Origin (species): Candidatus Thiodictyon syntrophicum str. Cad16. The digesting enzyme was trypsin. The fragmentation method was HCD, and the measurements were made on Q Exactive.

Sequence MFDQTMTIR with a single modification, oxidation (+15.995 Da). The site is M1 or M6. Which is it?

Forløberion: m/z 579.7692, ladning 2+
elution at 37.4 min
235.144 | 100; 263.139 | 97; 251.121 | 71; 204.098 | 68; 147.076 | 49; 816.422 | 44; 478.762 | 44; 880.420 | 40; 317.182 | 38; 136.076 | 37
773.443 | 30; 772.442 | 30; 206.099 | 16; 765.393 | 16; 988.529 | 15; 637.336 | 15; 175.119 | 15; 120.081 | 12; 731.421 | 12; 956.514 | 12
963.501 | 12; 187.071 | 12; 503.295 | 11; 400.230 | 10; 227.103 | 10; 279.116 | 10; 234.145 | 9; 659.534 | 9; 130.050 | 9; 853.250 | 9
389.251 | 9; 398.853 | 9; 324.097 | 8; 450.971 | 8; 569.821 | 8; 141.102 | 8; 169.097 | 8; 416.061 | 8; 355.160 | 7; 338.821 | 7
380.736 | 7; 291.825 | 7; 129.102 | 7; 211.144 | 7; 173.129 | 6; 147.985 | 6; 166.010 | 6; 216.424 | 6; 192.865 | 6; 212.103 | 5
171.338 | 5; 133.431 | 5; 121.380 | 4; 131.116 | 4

Ion evidence (y(5) at 637.336, y(6) at 765.393 and y(7) at 880.420) fits M6, not M1. The peptide is MFDQTM(+15.99)TIR; the site is M6.

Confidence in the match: firm, 99%
Marked peaks: 175.12 is y(1) +R; 389.25 is y(3) +TI; 637.34 is y(5) +TM(+15.99); 765.39 is y(6) +Q; 880.42 is y(7) +D; 279.12 is b(2) +MF; 816.42 is y(7)-CH4SO; 251.12 is a(2); 120.08 is immonium F